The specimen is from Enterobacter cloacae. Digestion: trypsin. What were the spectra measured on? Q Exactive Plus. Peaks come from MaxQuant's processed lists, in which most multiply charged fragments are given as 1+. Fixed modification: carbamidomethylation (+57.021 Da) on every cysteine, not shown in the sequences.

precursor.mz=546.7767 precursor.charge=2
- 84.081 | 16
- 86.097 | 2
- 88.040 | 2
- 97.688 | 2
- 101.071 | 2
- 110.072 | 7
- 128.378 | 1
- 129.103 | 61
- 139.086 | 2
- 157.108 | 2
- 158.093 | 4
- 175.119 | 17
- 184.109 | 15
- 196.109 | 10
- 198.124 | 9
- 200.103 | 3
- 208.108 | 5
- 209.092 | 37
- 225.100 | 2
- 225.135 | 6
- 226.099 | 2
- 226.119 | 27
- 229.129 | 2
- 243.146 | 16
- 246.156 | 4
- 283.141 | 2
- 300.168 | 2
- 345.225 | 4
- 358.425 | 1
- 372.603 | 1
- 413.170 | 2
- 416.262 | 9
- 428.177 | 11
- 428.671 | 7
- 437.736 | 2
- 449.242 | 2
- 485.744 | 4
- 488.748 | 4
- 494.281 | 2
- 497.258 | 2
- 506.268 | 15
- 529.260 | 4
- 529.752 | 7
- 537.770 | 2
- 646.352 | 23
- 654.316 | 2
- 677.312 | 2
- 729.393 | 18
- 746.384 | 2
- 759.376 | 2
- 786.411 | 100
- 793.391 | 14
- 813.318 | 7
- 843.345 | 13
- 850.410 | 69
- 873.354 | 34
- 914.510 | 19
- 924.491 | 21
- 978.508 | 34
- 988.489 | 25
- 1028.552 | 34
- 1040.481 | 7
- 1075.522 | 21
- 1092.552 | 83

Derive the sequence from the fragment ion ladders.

The uncharged mass of the precursor at m/z 546.7767 (2+) is 1091.539 Da.

Starting from water plus a proton (19.018), the y series reads from the C-terminus:
y1 175.119: +156.101 = R
y2 246.156: +71.037 = A
y3 345.225: +99.069 = V
y4 416.262: +71.037 = A
y6 646.352: +230.090 = a gap that fits E + T, or M + V (order open)
y7 793.391: +147.039 = M(+15.99)
y8 850.410: +57.019 = G
y9 978.508: +128.098 = K
Between the last y ion and the whole peptide (MH+): 114.04 = N

The b ladder begins at 1.007 (a proton) and is read from the N-terminus:
b2 243.146: +242.139 = a gap that fits E + L/I, or K + N (order open)
b3 300.168: +57.022 = G

The steps fix NKGM(ox)[230.090 Da]AVAR, where a mass stands for residues that they leave open.

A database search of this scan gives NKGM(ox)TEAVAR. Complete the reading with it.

230.090 = TE (calculated 230.090)
Its calculated mass is 1091.539 Da, and the precursor gives 1091.539.

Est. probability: 0.99
Matched peaks:
m/z 786.411: y8-CH4SO+
m/z 1092.552: precursor+
m/z 850.410: y8+
m/z 978.508: y9+
m/z 226.119: b2-NH3+
m/z 646.352: y6+
m/z 914.510: y9-CH4SO+
m/z 729.393: y7-CH4SO+
m/z 175.119: y1+
m/z 243.146: b2+
m/z 84.081: immonium K-NH3
m/z 793.391: y7+
m/z 416.262: y4+
m/z 225.135: b2-H2O+
m/z 246.156: y2+
m/z 345.225: y3+
m/z 158.093: y1-NH3+
m/z 283.141: b3-NH3+
m/z 300.168: b3+
m/z 537.770: precursor-H2O++
m/z 157.108: y1-H2O+
m/z 229.129: y2-NH3+